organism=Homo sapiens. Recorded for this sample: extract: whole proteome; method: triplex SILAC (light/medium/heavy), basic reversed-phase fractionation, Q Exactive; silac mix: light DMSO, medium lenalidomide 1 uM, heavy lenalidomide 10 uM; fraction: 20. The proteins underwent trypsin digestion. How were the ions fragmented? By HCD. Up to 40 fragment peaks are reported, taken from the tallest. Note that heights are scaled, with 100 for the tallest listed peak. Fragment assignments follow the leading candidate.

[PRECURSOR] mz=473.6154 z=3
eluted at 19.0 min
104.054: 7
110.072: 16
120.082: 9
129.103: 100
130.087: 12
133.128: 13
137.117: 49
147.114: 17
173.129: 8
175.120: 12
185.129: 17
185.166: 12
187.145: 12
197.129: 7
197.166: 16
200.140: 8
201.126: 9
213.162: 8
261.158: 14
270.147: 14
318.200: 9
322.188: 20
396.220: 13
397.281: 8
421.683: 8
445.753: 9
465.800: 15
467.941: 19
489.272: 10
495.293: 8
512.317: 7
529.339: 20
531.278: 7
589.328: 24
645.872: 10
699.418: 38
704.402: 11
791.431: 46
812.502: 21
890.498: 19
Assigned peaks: 129.10 y(1)-H2O, 130.09 y(1)-NH3, 147.11 y(1), 261.16 y(2), 396.22 y(7) 2+, 445.75 y(8) 2+, 467.94 precursor-NH3 3+, 489.27 y(4), 495.29 y(9) 2+, 512.32 b(5)-NH3, 529.34 b(5), 589.33 y(11) 2+, 645.87 y(12) 2+, 704.40 y(6), 791.43 y(7), 890.50 y(8)
What it could be:
  KISTVVSSKEVNK (99%)
Calculated mass: 1417.8140 Da; Precursor mass error: +7.3 ppm; Intensity explained: 50%; Taxon: Homo sapiens; Order not shown by the fragments: S3-T4, S8-K9, E10-V11